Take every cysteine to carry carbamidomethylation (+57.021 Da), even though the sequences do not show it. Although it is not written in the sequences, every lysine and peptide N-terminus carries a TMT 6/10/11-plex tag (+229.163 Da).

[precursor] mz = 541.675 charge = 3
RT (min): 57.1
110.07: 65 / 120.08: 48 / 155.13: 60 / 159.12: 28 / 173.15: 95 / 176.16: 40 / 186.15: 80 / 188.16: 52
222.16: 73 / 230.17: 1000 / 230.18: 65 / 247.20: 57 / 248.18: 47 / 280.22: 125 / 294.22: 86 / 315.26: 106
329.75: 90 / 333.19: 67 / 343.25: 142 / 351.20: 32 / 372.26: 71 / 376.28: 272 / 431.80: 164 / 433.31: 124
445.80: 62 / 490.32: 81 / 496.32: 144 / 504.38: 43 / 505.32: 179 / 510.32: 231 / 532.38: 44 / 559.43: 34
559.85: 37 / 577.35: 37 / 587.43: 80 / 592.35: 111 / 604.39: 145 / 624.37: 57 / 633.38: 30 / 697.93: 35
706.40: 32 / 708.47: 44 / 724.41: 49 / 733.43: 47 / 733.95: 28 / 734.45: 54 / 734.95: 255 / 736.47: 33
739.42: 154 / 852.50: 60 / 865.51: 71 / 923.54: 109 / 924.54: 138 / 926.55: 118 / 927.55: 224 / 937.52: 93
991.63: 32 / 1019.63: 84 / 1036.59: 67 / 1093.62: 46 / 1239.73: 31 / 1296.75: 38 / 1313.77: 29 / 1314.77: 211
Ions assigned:
120.08 → Imm-F
230.17 → whole tag
294.22 → b1++
372.26 → b3++
376.28 → y1
445.80 → b4++
505.32 → y2
510.32 → b5++
559.43 → a1
559.85 → b6++
587.43 → b1
604.39 → y3
624.37 → b7++
733.43 → y4
937.52 → y6
991.63 → a5
1019.63 → b5
1036.59 → y7
Putative peptide: KVGFEVEK [confident, 99%]
PTMs: only the fixed ones | Theoretical neutral mass: 1622.0012 Da | Bond coverage: 7 of 7 | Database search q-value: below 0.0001 | Protein: Ataxin-10 (ATXN10, Q9UBB4) | Location: 452-459 | Organism: Homo sapiens | Order not fixed by the main ion series: none

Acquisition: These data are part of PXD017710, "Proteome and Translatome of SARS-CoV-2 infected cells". The sample was prepared from Homo sapiens. Recorded for this sample: run type: fraction series; material: cells; fraction: 6. Proteins were subjected to digestion with trypsin. Fragmentation by HCD; spectra measured on Q Exactive HF.